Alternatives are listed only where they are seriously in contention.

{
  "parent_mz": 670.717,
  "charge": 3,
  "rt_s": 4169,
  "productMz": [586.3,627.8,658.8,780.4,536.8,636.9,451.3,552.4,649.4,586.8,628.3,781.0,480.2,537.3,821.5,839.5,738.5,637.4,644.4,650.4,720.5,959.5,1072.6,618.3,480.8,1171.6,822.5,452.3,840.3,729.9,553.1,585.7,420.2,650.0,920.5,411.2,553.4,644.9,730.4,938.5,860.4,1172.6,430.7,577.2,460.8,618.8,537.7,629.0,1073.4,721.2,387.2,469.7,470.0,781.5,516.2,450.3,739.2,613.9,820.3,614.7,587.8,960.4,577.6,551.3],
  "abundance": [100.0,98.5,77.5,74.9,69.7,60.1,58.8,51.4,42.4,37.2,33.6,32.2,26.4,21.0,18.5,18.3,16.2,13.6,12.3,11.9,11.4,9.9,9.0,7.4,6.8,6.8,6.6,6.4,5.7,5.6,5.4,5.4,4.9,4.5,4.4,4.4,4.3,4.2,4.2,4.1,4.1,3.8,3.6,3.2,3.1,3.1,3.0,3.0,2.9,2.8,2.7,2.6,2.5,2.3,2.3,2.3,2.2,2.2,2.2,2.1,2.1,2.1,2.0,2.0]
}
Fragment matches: y1+ = 451.3; y1+ isotope = 452.3; b7++ = 480.2; b8++ = 536.8; y2+ = 552.4; b9++ = 586.3; b10-H2O++ = 627.8; b10++ = 636.9; y3-H2O+ = 649.4; y4-H2O+ = 720.5; b12++ = 729.9; y4+ = 738.5; b13++ = 780.4; y5-H2O+ = 821.5; y5+ = 839.5; y5+ isotope = 840.3; b6+ = 860.4; y6-H2O+ = 920.5; y6+ = 938.5; b7+ = 959.5; b7+ isotope = 960.4; b8+ = 1072.6; b8+ isotope = 1073.4; b9+ = 1171.6; b9+ isotope = 1172.6
Peptide call: [TMTpro]-QGSPADVLVTADTK[TMTpro]
ID confidence: near certain
Could also be: none in contention
Modifications: a TMTpro tag on the N-terminus and a TMTpro tag on K14 | Bond coverage: 7 of 13 | Protein's organism: Streptomyces formicae | Order not shown by the fragments: Q1-D6, A11-D12

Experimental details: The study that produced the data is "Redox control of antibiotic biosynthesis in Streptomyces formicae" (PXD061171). The sample originates from Streptomyces formicae. Sample details: material: whole-cell biomass; medium: SFM agar; time: 5 days growth. The peptides come from proteins digested with trypsin. The instrument was Orbitrap Eclipse, and the fragmentation method was CID. Fragment masses are of low resolution, good to about 0.5 m/z.